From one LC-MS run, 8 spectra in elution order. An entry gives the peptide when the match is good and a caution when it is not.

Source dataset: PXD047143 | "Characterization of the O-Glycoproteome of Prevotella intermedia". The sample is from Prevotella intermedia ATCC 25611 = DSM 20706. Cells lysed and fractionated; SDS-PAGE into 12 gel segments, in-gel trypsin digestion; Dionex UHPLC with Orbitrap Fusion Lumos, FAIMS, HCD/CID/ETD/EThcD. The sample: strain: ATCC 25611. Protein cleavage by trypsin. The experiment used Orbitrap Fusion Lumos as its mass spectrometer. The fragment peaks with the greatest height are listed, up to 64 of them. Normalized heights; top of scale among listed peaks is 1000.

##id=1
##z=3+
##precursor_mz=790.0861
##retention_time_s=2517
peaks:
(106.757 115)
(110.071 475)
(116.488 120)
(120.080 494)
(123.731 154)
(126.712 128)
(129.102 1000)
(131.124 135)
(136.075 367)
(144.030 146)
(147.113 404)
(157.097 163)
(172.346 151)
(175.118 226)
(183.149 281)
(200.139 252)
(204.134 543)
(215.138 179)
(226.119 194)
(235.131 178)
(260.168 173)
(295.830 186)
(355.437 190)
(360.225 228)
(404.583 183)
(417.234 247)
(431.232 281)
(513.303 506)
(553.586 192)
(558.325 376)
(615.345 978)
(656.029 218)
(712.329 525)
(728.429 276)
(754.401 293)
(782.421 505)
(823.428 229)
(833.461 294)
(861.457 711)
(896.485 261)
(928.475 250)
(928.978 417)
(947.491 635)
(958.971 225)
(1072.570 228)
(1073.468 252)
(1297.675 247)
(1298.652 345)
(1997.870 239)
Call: VGLKDPNHPIGAFM[Oxidation]FLGPTGVGK (probable)
Matched peaks: immonium H 110.071, immonium F 120.080, a2+ 129.102, y1+ 147.113, b2+ 157.097, y2+ 204.134, y4+ 360.225, b8++ 431.232, b5+ 513.303, y6+ 558.325, y7+ 615.345, y8+ 728.429, y15++ 754.401, a8+ 833.461, b8+ 861.457, y18-CH4SO++ 896.485, y18++ 928.475, y18++ 13C 928.978

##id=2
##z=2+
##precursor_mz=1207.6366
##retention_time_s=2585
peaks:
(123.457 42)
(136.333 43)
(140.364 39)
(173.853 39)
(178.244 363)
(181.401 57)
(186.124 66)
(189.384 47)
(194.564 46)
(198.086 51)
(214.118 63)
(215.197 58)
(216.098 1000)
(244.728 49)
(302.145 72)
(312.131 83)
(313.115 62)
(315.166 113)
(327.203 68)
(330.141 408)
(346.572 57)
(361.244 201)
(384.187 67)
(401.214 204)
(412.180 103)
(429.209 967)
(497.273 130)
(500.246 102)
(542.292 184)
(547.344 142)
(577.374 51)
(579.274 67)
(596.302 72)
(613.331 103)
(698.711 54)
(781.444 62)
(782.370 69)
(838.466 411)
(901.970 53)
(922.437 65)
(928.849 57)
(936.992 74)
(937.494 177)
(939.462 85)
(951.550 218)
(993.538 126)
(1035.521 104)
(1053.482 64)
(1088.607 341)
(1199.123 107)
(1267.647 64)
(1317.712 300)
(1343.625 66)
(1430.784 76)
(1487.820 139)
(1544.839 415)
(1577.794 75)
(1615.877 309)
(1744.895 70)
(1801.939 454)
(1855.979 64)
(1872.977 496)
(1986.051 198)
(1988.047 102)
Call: NTNVIAGEAGGITQHIGAYSVTLK (confident)
Matched peaks: int. NV-CO 186.124, b2-H2O+ 198.086, int. NV 214.118, b2+ 216.098, a3+ 302.145, b3-H2O+ 312.131, b3-NH3+ 313.115, int. TNV 315.166, int. NVI 327.203, b3+ 330.141, y3+ 361.244, a4+ 401.214, b4-NH3+ 412.180, b4+ 429.209, b5+ 542.292, y5+ 547.344, b6-NH3+ 596.302, b6+ 613.331, y7+ 781.444, b8-NH3+ 782.370, y8+ 838.466, y19++ 936.992, y9+ 951.550, y20++ 993.538, y10+ 1088.607, prec-NH3++ 1199.123, y12+ 1317.712, y14+ 1487.820, y15+ 1544.839, y16+ 1615.877, y18+ 1801.939, y19+ 1872.977, y20+ 1986.051

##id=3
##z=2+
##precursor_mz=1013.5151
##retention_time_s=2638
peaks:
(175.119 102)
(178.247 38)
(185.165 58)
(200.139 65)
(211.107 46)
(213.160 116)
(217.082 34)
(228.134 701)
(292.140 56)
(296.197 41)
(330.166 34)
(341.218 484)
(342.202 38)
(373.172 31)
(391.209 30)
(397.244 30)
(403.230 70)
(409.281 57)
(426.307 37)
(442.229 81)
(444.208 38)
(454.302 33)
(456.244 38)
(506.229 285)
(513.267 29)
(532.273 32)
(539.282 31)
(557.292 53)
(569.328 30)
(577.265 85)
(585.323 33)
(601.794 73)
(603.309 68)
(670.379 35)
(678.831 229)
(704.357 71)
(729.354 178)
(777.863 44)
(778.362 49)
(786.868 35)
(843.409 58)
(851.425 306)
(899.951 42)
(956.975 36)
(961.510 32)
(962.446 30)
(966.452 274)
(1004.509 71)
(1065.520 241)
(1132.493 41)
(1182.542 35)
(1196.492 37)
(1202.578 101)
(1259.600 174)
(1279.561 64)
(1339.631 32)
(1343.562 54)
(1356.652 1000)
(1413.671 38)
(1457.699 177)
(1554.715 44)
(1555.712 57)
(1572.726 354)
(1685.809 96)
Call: INLIDTPGHVDFTAEVER (confident)
Matched peaks: y1+ 175.119, a2+ 200.139, b2-NH3+ 211.107, int. DT 217.082, b2+ 228.134, int. PGH 292.140, int. IDT 330.166, b3+ 341.218, int. LID 342.202, int. PGHV 391.209, y3+ 403.230, a4+ 426.307, b4+ 454.302, int. NLID 456.244, y4+ 532.273, b5+ 569.328, y10++ 601.794, y5+ 603.309, b6+ 670.379, y12++ 678.831, y6+ 704.357, y13++ 729.354, y14-H2O++ 777.863, y14-NH3++ 778.362, y14++ 786.868, y15++ 843.409, y7+ 851.425, y16++ 899.951, y17++ 956.975, b9+ 961.510, y8+ 966.452, prec-H2O++ 1004.509, y9+ 1065.520, y10+ 1202.578, y11+ 1259.600, y12-NH3+ 1339.631, y12+ 1356.652, y13+ 1457.699, y14-H2O+ 1554.715, y14-NH3+ 1555.712, y14+ 1572.726, y15+ 1685.809
Likely co-fragmented peptide: IVVTDGVFSM[Oxidation]DGNVAPM[Oxidation]DK [z=2] - b2+ 213.160, y4+ 506.229, y5+ 577.265, b6+ 585.323, y11+ 1196.492, y12+ 1343.562

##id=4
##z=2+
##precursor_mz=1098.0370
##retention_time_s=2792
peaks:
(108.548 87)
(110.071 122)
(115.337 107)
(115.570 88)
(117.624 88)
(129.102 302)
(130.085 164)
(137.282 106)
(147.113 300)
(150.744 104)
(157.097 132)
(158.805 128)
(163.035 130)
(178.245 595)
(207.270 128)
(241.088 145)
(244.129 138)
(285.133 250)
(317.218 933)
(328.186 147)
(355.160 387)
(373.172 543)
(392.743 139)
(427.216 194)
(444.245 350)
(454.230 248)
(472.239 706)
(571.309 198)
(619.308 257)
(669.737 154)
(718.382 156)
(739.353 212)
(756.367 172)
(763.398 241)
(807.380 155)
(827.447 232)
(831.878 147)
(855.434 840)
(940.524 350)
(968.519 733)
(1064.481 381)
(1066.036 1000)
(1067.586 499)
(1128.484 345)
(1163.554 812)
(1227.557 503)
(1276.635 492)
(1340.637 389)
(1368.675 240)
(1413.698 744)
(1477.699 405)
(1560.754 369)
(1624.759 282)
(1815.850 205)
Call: VGSEVVFHIVGEDM[Oxidation]TFDGIK (confident)
Matched peaks: immonium H 110.071, a2+ 129.102, y1-NH3+ 130.085, y1+ 147.113, b2+ 157.097, b3+ 244.129, int. FH 285.133, y3+ 317.218, int. EVV 328.186, b4-H2O+ 355.160, b4+ 373.172, a5+ 444.245, b5-H2O+ 454.230, b5+ 472.239, b6+ 571.309, b7+ 718.382, y13++ 739.353, y7-CH4SO+ 763.398, b8+ 855.434, a9+ 940.524, b9+ 968.519, y10-CH4SO+ 1064.481, prec-CH4SO++ 1066.036, b10+ 1067.586, y10+ 1128.484, y11-CH4SO+ 1163.554, y11+ 1227.557, y12-CH4SO+ 1276.635, y12+ 1340.637, b13+ 1368.675, y13-CH4SO+ 1413.698, y13+ 1477.699, y14+ 1624.759

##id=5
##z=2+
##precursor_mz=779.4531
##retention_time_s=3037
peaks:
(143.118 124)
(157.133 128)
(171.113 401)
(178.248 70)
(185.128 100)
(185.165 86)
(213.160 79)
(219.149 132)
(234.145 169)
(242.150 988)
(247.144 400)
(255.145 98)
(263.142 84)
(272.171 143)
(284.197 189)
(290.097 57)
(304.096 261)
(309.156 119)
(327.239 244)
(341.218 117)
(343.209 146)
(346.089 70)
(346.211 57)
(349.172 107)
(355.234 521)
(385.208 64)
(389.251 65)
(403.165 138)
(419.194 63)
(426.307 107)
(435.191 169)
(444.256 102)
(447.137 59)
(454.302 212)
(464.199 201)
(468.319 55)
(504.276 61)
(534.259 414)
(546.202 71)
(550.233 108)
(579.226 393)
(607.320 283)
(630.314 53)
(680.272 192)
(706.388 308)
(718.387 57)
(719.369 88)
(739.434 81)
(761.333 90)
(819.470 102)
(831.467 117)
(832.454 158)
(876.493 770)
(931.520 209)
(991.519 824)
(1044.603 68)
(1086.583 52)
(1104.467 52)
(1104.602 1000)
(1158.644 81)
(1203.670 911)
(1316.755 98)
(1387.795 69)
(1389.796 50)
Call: AVAIVLDGLVYTAPR (confident)
Matched peaks: a2+ 143.118, int. AI-CO 157.133, b2+ 171.113, int. AI 185.128, int. IV-CO 185.165, int. IV 213.160, b3+ 242.150, y2-NH3+ 255.145, y2+ 272.171, int. VAI 284.197, a4+ 327.239, y3+ 343.209, b4+ 355.234, int. VLDG 385.208, a5+ 426.307, y4+ 444.256, b5+ 454.302, y5+ 607.320, y6+ 706.388, b8+ 739.434, y7+ 819.470, y8+ 876.493, y9+ 991.519, y10-H2O+ 1086.583, y10+ 1104.602, y11+ 1203.670, y12+ 1316.755, y13+ 1387.795

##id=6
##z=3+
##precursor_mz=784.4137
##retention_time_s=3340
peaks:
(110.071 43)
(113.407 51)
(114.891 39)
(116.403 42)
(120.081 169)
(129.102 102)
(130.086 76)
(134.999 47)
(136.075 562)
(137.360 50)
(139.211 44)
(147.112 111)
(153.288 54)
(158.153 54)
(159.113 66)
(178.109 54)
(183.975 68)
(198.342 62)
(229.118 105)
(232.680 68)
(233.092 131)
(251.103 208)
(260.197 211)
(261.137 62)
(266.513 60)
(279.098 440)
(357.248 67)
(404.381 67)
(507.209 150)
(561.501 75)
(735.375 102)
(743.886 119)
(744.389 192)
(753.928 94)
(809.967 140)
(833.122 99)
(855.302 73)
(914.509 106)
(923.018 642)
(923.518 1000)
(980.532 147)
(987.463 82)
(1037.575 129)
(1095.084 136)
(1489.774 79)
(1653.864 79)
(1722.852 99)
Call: YDLDPEILRPYFELNNVIK (probable)
Matched peaks: immonium F 120.081, y1-H2O+ 129.102, y1-NH3+ 130.086, immonium Y 136.075, y1+ 147.112, int. DL 229.118, a2+ 251.103, y2+ 260.197, b2+ 279.098, b4+ 507.209, y13++ 809.967, y15-NH3++ 914.509, y15++ 923.018, y15++ 13C 923.518, y16++ 980.532

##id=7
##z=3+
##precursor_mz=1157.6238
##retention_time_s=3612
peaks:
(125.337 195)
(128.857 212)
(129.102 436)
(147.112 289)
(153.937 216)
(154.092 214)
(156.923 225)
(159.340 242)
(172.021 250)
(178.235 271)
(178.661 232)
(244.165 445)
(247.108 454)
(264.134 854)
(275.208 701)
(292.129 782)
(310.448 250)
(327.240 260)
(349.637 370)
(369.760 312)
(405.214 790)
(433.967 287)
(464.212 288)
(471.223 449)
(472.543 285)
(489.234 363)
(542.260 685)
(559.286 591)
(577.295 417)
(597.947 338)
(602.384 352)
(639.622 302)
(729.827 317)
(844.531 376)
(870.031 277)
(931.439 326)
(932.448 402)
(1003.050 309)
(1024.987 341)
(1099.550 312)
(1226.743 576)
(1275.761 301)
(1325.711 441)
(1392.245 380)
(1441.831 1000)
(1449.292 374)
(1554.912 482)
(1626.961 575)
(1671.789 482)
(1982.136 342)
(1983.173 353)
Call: QYITAIMNGEVNGVQNLALSQGNVILQVLDKK (probable)
Matched peaks: y1-H2O+ 129.102, y1+ 147.112, a2+ 264.134, y2+ 275.208, b2+ 292.129, b3+ 405.214, b4-NH3+ 489.234, b5-H2O+ 559.286, b5+ 577.295, y5+ 602.384, y16++ 870.031, y11+ 1226.743, y25++ 1325.711, y13+ 1441.831, y14+ 1554.912

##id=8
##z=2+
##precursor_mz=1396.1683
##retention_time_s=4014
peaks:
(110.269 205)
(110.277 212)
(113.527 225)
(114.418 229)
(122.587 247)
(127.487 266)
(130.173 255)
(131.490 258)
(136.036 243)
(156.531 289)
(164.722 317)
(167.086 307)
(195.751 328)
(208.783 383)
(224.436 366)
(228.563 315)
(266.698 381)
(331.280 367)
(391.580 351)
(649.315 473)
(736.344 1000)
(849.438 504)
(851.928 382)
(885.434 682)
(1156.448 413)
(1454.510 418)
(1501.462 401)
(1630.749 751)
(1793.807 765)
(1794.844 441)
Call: AEVTDIANAIYSYTDALMLSGETASGK (possible)
Matched peaks: y7+ 649.315, y8+ 736.344, y9+ 849.438, b9+ 885.434, y16+ 1630.749, y17+ 1793.807, b17-NH3+ 1794.844